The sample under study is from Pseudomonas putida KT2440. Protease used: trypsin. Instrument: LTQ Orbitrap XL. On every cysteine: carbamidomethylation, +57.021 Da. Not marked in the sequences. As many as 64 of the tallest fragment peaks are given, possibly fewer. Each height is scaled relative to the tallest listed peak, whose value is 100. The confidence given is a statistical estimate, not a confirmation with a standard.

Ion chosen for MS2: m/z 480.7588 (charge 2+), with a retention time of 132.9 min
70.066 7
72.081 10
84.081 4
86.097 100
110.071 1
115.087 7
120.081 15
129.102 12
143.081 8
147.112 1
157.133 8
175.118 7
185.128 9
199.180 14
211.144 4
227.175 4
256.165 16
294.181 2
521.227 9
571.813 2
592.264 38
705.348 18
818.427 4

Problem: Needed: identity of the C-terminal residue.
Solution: Arginine, symbol R.

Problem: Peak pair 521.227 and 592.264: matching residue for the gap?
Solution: The separation is 71.037, consistent with alanine (A) at residue mass 71.037.

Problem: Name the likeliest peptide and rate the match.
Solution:
1. AALIAWCR - near certain

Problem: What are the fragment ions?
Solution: {"imm(L/I)": 86.097, "a2": 115.087, "b2": 143.081, "int AL-CO": 157.133, "y1": 175.118, "int AL": 185.128, "int LI-CO": 199.180, "int LI": 227.175, "b3": 256.165, "y3": 521.227, "y4": 592.264, "y5": 705.348, "y6": 818.427}

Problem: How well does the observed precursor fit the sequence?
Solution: Taking 480.7578 as the calculated m/z, the error equals +2.0 ppm.

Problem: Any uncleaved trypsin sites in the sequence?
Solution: It has none.

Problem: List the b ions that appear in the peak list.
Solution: b2 and b3.